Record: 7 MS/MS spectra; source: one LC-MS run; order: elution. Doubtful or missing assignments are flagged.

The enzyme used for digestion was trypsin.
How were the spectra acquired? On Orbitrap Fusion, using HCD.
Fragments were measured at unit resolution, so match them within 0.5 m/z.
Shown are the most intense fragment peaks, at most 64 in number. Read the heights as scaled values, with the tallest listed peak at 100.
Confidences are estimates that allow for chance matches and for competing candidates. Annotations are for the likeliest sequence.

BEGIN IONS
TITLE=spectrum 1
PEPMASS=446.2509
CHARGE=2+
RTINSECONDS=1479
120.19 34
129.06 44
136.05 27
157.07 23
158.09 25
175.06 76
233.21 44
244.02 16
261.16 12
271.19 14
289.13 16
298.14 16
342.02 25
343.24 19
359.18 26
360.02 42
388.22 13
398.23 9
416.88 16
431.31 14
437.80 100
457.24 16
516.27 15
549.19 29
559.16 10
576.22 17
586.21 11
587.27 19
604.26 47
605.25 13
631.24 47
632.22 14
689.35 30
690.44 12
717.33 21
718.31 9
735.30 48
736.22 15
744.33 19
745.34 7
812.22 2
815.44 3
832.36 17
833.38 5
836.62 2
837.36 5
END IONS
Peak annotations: 175.06 -> y1, 549.19 -> y5, 735.30 -> y6, 457.24 -> b4, 604.26 -> b5, 717.33 -> b6, 157.07 -> y1-18, 158.09 -> y1-17, 271.19 -> y2-17, 586.21 -> b5-18, 587.27 -> b5-17, 129.06 -> a1, 576.22 -> a5, 120.19 -> imm(F), 605.25 -> b5 M+1, 736.22 -> y6 M+1
Hits: {"RWGGFLR": 0.85}
Monoisotopic mass: 890.4875 Da; Precursor mass error: -0.3 ppm; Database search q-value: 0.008

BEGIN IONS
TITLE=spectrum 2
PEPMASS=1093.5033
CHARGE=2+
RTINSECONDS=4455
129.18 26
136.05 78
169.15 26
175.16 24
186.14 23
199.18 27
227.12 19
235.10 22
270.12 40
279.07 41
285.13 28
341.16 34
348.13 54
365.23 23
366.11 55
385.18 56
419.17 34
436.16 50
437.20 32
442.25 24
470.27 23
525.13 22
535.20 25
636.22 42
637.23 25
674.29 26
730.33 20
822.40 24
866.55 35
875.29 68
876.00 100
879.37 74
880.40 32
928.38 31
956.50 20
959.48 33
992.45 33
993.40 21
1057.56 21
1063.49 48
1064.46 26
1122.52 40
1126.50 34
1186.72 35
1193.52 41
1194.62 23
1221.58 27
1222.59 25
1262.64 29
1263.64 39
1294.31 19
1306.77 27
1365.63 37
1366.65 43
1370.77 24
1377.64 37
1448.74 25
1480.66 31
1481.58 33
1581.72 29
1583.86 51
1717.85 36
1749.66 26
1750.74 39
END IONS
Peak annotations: no assignments
Hits: unknown

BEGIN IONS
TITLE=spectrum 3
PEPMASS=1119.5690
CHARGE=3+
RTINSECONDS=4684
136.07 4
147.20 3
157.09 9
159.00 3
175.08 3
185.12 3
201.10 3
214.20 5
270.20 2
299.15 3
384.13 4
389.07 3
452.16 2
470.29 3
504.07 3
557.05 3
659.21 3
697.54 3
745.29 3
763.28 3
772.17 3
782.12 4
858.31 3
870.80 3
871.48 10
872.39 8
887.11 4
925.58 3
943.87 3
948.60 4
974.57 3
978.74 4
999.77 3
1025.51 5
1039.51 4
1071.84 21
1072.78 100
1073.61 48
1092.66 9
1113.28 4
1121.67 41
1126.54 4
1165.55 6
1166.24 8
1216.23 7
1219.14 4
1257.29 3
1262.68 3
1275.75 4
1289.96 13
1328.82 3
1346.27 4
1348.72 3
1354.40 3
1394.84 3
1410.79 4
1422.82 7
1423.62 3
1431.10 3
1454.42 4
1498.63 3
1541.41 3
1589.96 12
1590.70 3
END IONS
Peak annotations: no assignments
Hits: unknown

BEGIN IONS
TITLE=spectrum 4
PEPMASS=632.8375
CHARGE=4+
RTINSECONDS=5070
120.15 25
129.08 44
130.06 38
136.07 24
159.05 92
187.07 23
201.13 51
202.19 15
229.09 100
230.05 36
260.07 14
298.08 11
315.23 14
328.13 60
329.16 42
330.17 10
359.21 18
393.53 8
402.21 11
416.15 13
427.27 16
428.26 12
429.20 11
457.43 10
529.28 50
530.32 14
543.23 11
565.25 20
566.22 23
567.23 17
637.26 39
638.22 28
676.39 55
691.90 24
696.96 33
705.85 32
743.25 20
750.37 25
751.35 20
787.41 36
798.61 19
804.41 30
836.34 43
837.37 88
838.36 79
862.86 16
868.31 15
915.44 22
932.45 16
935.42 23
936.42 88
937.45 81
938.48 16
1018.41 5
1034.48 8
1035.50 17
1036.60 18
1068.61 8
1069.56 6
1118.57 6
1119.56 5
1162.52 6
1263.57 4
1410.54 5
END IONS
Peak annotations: 260.07 -> y2, 359.21 -> y3, 529.28 -> y5, 676.39 -> y6, 804.41 -> y7, 932.45 -> y8, 1118.57 -> y9, 543.23 -> b5, 743.25 -> b7, 1034.48 -> b9, 1162.52 -> b10, 1263.57 -> b11, 1410.54 -> b12, 705.85 -> b12^2, 862.86 -> b14^2, 129.08 -> y1-18, 915.44 -> y8-17, 696.96 -> b12-18^2, 120.15 -> imm(F), 136.07 -> imm(Y), 159.05 -> imm(W), 530.32 -> y5 M+1, 1119.56 -> y9 M+1
Hits: {"LAKDDAEKYQTFWQQFGLVLK": 0.98}
Monoisotopic mass: 2527.3111 Da; Precursor mass error: +3.9 ppm; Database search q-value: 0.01

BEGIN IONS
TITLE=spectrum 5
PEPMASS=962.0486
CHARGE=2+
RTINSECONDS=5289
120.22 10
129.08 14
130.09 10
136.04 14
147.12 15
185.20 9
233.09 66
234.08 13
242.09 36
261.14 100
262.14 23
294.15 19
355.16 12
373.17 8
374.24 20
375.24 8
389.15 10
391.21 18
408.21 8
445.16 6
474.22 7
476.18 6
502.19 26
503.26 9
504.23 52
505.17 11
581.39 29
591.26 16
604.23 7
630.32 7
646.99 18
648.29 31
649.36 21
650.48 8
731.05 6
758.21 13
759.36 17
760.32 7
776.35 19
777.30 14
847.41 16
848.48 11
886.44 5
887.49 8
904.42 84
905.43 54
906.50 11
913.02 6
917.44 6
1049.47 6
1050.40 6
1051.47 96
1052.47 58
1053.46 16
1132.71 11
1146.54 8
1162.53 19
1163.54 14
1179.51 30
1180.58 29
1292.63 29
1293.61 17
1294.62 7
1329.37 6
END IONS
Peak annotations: no assignments
Hits: unidentified

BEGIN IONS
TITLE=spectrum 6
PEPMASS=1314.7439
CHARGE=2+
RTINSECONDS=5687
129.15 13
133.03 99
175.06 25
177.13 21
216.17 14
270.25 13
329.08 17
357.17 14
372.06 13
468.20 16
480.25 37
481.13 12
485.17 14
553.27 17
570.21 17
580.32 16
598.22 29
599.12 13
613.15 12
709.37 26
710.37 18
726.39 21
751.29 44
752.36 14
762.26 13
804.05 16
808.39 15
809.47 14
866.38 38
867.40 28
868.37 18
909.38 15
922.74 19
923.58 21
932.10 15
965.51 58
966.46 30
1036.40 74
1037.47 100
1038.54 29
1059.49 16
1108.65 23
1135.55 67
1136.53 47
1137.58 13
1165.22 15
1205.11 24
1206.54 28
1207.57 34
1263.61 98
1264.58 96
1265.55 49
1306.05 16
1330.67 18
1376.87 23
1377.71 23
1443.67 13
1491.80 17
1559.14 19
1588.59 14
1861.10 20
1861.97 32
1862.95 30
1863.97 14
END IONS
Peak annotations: no assignments
Hits: no reliable match

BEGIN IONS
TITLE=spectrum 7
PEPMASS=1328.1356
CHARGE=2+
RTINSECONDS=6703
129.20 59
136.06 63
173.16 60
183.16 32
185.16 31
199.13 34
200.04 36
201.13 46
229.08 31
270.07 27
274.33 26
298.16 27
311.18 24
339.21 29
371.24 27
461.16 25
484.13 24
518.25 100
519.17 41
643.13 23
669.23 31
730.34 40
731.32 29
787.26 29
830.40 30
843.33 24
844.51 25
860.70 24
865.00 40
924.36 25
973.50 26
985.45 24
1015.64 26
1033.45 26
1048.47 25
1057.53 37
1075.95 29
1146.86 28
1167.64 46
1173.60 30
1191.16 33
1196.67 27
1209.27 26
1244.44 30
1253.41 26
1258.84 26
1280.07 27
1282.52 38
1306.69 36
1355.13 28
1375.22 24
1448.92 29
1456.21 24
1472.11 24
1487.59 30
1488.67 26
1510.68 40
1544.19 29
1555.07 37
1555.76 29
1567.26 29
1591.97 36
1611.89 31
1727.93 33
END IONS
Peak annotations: no assignments
Hits: no reliable match